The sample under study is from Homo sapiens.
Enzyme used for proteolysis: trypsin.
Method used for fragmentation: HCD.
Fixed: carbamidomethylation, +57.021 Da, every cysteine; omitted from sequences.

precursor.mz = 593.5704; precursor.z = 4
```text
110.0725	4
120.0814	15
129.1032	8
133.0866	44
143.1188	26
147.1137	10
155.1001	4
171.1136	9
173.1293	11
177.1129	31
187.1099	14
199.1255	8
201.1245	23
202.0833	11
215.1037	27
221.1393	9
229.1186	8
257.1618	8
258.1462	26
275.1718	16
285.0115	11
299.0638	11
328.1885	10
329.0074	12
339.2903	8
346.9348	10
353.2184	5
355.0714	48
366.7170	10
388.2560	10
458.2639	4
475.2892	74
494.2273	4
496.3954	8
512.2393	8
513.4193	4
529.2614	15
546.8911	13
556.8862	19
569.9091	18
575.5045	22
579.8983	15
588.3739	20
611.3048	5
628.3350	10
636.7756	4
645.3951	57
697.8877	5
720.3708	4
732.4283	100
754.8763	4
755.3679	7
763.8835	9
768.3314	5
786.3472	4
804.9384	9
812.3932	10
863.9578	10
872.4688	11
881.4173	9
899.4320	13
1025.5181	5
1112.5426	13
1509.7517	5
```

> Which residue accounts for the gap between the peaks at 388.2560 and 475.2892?
A difference of 87.0332 is observed; it matches serine (S), residue mass 87.0320.

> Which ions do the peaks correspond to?
y1 at 147.11, y2 at 275.17, y3 at 388.26, y4 at 475.29, y5 at 588.37, y6 at 645.40, y7 at 732.43, y7 2+ at 366.72, y16 2+ at 872.47, b2 at 215.10, b3 at 328.19, b5 at 529.26, b6 at 628.34, b13 2+ at 720.37, b14 2+ at 763.88, y1-H2O at 129.10, y2-H2O at 257.16, y2-NH3 at 258.15, y4-NH3 at 458.26, y16-NH3 2+ at 863.96, b5-NH3 at 512.24, b6-NH3 at 611.30, b14-H2O 2+ at 754.88, b14-NH3 2+ at 755.37, a2 at 187.11, internal GI-CO at 143.12, internal GI at 171.11, internal LS-CO at 173.13, internal LS at 201.12, internal SN at 202.08, internal DL at 229.12, Imm-H at 110.07, Imm-F at 120.08

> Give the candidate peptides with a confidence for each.
VDLSNVLDLHAFDSLSGISLQK
Probability correct: 99%
Competing matches: none